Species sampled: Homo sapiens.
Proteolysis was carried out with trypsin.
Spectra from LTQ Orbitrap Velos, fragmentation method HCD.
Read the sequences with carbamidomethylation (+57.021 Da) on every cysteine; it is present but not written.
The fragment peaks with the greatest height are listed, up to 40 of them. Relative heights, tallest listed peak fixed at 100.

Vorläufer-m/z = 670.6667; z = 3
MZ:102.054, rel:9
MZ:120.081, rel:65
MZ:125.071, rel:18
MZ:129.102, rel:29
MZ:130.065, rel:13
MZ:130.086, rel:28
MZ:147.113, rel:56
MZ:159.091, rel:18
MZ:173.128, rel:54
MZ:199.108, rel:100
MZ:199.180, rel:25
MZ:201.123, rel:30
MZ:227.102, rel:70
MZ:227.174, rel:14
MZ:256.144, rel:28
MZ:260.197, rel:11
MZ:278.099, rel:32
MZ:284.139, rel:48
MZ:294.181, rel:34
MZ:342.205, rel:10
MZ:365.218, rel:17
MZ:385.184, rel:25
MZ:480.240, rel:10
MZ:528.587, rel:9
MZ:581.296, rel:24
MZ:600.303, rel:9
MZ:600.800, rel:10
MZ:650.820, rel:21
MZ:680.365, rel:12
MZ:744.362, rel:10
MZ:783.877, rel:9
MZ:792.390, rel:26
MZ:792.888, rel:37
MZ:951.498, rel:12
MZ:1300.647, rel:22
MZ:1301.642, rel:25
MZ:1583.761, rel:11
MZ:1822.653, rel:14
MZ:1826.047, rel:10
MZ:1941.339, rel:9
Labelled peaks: y1 at 147.11; y2 at 294.18; y3 at 365.22; y4 at 480.24; y5 at 581.30; y6 at 680.37; y9 at 951.50; y11 2+ at 600.30; y12 at 1300.65; y12 2+ at 650.82; y14 at 1583.76; y14 2+ at 792.39; b2 at 201.12; y1-H2O at 129.10; y1-NH3 at 130.09; y14-NH3 2+ at 783.88; a2 at 173.13; int(TP) at 199.11; int(PE) at 227.10; int(PW-CO) at 256.14; int(PW) at 284.14; int(PWT) at 385.18; imm. E at 102.05; imm. F at 120.08; imm. W at 159.09; y11 2+ M+1 at 600.80; y14 2+ M+1 at 792.89; y12 M+1 at 1301.64
Interpretation: LSPEPWTPETGLVTDAFK + a sodium ion in place of a proton (+21.982 Da) (site open), 90%
Precursor neutral mass: 2008.978 Da